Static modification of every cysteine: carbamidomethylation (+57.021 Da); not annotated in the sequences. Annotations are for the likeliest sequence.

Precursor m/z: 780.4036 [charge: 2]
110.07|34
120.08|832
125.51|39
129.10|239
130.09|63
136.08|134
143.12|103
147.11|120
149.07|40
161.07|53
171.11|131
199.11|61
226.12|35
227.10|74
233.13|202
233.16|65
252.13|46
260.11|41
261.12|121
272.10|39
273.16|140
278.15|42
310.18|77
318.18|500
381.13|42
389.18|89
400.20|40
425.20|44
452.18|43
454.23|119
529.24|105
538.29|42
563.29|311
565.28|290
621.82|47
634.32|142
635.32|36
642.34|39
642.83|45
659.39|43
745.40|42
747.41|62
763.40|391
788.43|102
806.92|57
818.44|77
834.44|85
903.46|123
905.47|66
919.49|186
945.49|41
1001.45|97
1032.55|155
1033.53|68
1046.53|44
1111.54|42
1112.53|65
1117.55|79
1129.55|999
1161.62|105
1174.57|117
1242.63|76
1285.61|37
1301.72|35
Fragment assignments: 147.11: y1; 659.39: y5; 788.43: y6; 903.46: y7; 1129.55: y9; 565.28: y9^2; 1242.63: y10; 621.82: y10^2; 171.11: b2; 318.18: b3; 642.83: b11^2; 129.10: y1-H2O; 130.09: y1-NH3; 1112.53: y9-NH3; 1111.54: b10-NH3; 634.32: b11-NH3^2; 143.12: a2; 199.11: internal PE-CO; 227.10: internal PE; 120.08: F immonium
Rank 1: GLFLPEDENLREK
How sure: 0.99
Modified residues: none
Molecular formula: C69H110N18O23
Calculated mass: 1558.7991 Da
Intensity explained: 52%
Bond coverage: 8 of 12
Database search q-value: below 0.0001
Observed mass: 1558.793 Da

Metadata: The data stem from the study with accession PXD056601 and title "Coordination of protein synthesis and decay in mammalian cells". The sample derives from Mus musculus. Proteolysis was carried out with trypsin. MS instrument: Orbitrap Exploris 480 | fragmentation: HCD.